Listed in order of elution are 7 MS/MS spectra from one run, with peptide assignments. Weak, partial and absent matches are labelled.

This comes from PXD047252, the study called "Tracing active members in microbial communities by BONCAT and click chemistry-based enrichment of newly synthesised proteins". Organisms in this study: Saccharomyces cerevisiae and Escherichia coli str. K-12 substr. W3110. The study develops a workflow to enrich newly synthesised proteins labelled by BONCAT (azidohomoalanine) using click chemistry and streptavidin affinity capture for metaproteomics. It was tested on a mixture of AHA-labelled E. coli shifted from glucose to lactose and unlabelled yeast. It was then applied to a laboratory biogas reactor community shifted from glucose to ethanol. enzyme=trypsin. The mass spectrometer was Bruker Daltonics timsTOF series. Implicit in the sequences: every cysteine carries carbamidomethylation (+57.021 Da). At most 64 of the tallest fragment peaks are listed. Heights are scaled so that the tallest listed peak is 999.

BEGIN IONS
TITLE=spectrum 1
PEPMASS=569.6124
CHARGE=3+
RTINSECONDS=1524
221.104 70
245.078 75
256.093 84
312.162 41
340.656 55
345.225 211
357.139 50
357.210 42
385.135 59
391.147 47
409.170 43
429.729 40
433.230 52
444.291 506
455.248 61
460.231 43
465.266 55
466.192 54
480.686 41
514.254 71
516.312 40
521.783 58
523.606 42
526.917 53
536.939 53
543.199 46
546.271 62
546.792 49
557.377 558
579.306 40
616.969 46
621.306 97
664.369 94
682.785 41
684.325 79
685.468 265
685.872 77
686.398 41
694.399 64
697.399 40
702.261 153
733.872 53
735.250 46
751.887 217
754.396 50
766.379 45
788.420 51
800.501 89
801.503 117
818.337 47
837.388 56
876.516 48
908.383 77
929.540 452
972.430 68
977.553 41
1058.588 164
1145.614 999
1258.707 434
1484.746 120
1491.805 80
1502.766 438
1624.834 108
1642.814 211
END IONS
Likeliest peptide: GM[Oxidation]DELSEEDKLVVAR, near certain
Formula: C70H119N19O28S
Calculated monoisotopic mass: 1705.8193 Da
Protein match: ATP synthase subunit beta (atpD, P0ABB6)
Organism: Escherichia coli
Observed mass: 1705.815 Da
Annotation: 1145.614 y10; 557.377 y5; 444.291 y4; 929.540 y8; 1502.766 y13; 1258.707 y11; 685.468 y6; 751.887 y13^2; 345.225 y3; 1058.588 y9; 1484.746 y13-H2O; 800.501 y7; 256.093 b3-CH4SO; 685.872 y12-NH3^2; 245.078 int. DE; 385.135 b4-CH4SO; 465.266 y8^2; 357.210 int. DKL

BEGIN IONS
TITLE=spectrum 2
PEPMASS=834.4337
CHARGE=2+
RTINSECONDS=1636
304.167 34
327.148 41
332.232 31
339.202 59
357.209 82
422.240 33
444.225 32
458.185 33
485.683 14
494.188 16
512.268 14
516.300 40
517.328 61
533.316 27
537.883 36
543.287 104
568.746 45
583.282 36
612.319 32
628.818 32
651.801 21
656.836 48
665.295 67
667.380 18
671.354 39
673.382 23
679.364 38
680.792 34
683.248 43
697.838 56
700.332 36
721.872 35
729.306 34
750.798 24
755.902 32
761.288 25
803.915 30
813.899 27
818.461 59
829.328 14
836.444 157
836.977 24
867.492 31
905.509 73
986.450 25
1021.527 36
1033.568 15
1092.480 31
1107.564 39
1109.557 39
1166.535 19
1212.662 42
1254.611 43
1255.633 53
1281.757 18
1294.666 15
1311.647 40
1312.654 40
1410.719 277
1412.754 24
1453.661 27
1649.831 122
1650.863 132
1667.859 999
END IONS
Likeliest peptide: ASVVGFSDSANTSLGKK, very likely
Formula: C71H118N20O26
Calculated monoisotopic mass: 1666.8526 Da
Protein match: Aspartate carbamoyltransferase catalytic subunit (pyrB, P0A788)
Organism: Escherichia coli
Observed mass: 1666.853 Da
Annotation: 1667.859 parent; 1410.719 y14; 543.287 b6-H2O; 357.209 b4; 905.509 y9; 339.202 b4-H2O; 818.461 y8; 1254.611 y12; 1311.647 y13; 1312.654 y13 13C; 1107.564 y11; 304.167 int. VGF; 332.232 y3

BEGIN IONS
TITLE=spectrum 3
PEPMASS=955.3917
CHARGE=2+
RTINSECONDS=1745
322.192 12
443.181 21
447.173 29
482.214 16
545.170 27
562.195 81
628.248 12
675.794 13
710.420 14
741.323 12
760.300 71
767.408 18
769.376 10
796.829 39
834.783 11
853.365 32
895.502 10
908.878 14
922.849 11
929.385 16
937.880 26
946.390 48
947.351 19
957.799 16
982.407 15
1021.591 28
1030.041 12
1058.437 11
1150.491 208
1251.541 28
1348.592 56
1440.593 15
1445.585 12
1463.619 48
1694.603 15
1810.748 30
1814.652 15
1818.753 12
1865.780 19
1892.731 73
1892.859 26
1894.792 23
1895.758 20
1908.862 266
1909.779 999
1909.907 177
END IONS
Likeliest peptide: WMEDPTPAENQECFR, near certain
Formula: C81H116N22O28S2
Calculated monoisotopic mass: 1908.7771 Da
Protein match: Starvation-sensing protein RspA (rspA, P38104)
Organism: Escherichia coli
Observed mass: 1908.769 Da
Annotation: 1909.779 parent; 1150.491 y9; 562.195 b4; 760.300 b6; 1348.592 y11; 946.390 parent-H2O^2; 1463.619 y12; 796.829 y13^2; 853.365 y6; 447.173 b3; 1251.541 y10; 482.214 y3; 982.407 y7; 322.192 y2; 1445.585 y12-H2O

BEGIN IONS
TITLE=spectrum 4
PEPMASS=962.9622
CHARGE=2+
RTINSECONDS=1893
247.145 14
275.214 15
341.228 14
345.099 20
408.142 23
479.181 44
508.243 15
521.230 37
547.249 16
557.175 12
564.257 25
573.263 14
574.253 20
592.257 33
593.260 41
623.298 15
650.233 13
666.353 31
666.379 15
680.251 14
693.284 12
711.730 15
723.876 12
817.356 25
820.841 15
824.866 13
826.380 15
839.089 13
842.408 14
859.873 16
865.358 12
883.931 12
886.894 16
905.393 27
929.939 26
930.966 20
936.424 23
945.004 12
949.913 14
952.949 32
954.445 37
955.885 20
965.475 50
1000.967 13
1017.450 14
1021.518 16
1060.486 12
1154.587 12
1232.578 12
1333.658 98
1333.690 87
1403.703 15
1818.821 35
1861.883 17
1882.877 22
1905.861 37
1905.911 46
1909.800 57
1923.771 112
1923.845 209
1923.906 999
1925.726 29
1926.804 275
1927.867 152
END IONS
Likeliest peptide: ADEYLPVDEGGIPHDGLK, toss-up
Observed mass: 1923.910 Da
Annotation: 1333.690 y13; 479.181 b4; 954.445 parent-NH3^2; 592.257 b5; 666.353 y6; 574.253 b5-H2O; 723.876 y14^2

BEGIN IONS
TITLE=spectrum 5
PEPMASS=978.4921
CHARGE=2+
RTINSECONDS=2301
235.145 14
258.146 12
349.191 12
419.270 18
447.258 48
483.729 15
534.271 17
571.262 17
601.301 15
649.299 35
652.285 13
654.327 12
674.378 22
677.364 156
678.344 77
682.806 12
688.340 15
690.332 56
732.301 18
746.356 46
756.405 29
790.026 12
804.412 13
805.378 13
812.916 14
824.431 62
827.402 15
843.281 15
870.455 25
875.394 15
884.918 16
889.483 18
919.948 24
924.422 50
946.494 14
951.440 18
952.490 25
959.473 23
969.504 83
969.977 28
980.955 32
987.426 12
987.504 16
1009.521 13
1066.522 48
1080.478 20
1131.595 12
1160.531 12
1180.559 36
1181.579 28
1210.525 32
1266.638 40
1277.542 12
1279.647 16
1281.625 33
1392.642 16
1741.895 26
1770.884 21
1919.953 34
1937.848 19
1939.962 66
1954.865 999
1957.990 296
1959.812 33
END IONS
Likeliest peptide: IAYVVQTNGGQFPYELR picked at isotope +1, very likely
Formula: C90H135N23O26
Calculated monoisotopic mass: 1953.9949 Da
Protein match: Tol-Pal system protein TolB (tolB, P0A857)
Organism: Escherichia coli
Observed mass: 1954.970 Da (M+1 peak)
Annotation: 677.364 y5; 969.504 parent-NH3^2; 824.431 y6; 447.258 b4; 1066.522 y9; 746.356 y13-NH3^2; 1180.559 y10; 1281.625 y11; 952.490 y7; 674.378 b6; 1770.884 y15; 889.483 b8; 1392.642 y12-NH3; 946.494 b9; 804.412 y14^2; 1009.521 y8; 1131.595 b11

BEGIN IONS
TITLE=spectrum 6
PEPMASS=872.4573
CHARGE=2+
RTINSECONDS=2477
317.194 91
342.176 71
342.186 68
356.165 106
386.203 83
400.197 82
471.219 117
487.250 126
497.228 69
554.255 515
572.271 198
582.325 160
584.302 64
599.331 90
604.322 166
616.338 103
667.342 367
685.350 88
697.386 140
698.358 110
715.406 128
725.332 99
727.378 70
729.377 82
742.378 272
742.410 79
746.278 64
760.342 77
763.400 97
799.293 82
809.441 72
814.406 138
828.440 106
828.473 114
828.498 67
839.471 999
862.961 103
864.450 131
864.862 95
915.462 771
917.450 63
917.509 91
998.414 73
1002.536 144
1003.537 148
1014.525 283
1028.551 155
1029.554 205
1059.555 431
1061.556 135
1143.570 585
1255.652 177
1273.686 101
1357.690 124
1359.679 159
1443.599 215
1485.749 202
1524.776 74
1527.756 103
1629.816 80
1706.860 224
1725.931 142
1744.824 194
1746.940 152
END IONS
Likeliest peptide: [Carbamyl]-QVAETIGYPTPNLAAR, very likely
Formula: C76H122N22O25
Calculated monoisotopic mass: 1742.8951 Da
Protein match: Spermidine/putrescine-binding periplasmic protein (potD, P0AFK9)
Organism: Escherichia coli
Observed mass: 1742.900 Da
Annotation: 839.471 y8; 554.255 b5-H2O; 1059.555 y10; 667.342 b6-H2O; 742.378 b7; 572.271 b5; 1003.537 y9 13C; 1002.536 y9; 471.219 b4; 1273.686 y12; 317.194 y3; 685.350 b6; 342.176 b3

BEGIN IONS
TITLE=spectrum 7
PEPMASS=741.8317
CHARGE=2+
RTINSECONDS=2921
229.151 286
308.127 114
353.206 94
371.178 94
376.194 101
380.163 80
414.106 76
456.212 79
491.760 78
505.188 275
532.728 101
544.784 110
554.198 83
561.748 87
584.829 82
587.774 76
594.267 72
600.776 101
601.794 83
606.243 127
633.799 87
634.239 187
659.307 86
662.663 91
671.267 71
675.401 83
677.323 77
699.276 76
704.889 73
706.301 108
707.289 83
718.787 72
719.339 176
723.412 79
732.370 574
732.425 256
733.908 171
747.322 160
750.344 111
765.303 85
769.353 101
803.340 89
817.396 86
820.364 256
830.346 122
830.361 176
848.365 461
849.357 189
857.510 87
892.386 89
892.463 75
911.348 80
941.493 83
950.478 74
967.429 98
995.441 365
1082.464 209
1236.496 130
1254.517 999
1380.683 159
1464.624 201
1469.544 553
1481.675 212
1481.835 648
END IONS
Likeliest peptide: TPEYDELFSGDPI, likely
Observed mass: 1481.649 Da
Annotation: 1254.517 b11; 848.365 b7; 995.441 b8; 229.151 y2; 1082.464 b9; 634.239 int. PEYDE; 830.361 b7-H2O; 747.322 int. PEYDEL; 1236.496 b11-H2O; 606.243 b5